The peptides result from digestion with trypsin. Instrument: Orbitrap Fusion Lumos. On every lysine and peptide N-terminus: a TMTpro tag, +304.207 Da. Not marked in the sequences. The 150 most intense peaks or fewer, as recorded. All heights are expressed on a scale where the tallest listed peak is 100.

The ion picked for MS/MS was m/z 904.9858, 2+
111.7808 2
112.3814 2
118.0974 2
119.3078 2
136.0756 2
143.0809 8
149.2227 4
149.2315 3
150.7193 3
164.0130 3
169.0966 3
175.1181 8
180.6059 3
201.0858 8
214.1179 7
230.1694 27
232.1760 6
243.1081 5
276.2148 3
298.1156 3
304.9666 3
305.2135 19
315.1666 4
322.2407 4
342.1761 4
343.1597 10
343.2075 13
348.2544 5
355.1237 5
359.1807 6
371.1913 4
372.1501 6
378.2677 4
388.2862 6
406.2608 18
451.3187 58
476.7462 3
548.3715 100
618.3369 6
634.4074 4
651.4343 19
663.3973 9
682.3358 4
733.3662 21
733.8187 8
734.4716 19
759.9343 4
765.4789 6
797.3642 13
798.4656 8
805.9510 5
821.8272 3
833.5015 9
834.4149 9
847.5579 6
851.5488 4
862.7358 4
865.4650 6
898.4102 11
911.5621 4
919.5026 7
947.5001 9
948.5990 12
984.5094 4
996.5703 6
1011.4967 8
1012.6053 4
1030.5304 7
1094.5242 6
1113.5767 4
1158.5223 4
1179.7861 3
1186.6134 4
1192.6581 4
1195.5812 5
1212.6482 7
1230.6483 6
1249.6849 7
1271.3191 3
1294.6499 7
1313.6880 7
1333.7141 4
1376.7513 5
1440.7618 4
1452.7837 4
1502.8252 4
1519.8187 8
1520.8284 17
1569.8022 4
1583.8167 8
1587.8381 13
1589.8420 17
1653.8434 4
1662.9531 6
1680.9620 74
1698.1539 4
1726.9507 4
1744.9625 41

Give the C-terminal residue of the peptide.
Lysine, K.

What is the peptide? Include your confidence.
1) TM[Oxidation]EDTLM[Oxidation]TVK	almost certain, 99%

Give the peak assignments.
451.3187	y1
733.3662	b4-CH4SO
734.4716	y4-CH4SO
651.4343	y3
305.2135	whole tag
406.2608	b1
797.3642	b4
948.5990	y6-CH4SO
898.4102	b5
947.5001	b6-CH4SO
834.4149	b5-CH4SO
798.4656	y4
1011.4967	b6
1294.6499	b9-CH4SO
618.3369	b3-CH4SO
847.5579	y5-CH4SO
1195.5812	b8-CH4SO
682.3358	b3
378.2677	a1
1012.6053	y6
634.4074	y3-NH3
1158.5223	b7
911.5621	y5

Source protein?
Arfaptin-2 (Arfip2, Q8K221), residues 217 to 226.

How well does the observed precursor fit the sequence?
The m/z should be 904.9851 in theory, so the error is +0.8 ppm.

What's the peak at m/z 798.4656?
Peak m/z 798.4656 -> y4: the last 4 residues (MTVK), charge 1+.

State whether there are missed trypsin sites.
The peptide contains none.